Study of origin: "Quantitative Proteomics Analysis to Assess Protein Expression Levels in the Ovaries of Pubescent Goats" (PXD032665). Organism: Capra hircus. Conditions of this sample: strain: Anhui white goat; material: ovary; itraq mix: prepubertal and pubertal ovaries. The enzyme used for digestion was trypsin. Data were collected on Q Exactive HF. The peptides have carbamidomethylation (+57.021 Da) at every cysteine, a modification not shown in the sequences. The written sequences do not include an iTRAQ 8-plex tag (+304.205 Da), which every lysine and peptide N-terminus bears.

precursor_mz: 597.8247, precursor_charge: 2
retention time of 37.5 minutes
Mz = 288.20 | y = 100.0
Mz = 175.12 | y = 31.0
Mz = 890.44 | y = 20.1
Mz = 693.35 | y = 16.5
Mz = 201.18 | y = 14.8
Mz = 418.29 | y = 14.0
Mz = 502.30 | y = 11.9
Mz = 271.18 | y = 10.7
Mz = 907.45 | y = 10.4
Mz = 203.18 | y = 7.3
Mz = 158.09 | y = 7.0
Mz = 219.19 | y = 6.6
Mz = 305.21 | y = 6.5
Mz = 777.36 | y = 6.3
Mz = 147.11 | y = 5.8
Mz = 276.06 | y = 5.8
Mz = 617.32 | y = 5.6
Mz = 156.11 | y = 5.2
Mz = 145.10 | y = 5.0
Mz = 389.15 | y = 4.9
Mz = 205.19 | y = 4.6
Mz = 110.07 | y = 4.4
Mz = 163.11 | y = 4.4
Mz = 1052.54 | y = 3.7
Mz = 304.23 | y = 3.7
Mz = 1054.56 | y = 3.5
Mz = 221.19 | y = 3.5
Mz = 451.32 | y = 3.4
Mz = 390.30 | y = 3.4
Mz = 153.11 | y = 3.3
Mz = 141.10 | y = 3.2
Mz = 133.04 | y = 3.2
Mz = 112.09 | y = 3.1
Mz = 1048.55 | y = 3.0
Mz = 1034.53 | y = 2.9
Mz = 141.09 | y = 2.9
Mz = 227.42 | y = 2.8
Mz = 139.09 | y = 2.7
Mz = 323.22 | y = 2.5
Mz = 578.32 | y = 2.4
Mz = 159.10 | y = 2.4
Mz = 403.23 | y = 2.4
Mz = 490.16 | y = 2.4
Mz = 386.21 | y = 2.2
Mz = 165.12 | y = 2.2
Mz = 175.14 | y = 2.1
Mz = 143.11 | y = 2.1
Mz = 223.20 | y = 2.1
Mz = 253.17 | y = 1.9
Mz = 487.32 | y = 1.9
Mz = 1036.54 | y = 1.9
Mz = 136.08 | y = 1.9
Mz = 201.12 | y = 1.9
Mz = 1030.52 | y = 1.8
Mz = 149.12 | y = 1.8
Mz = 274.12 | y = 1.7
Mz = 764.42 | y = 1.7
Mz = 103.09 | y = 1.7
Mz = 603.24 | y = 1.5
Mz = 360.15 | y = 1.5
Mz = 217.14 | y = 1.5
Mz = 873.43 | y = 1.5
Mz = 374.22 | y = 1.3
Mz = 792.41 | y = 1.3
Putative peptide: LCDVDLR - 99%
Calculated monoisotopic mass: 1193.6381 Da
Error: -2.7 ppm
Intensity explained: 59%
Cleavages seen: 6 of 6
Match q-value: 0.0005
Neutral mass: 1193.635 Da
Stretches of unproven order: none
Identified fragments: 112.09 is R-NH3 immonium; 133.04 is C(cam) immonium; 158.09 is y(1)-NH3; 175.12 is y(1); 271.18 is y(2)-NH3; 276.06 is CD internal; 288.20 is y(2); 386.21 is y(3)-NH3; 390.30 is a(1); 403.23 is y(3); 418.29 is b(1); 490.16 is CDVD internal; 502.30 is y(4); 578.32 is b(2); 617.32 is y(5); 693.35 is b(3); 777.36 is y(6); 792.41 is b(4); 907.45 is b(5)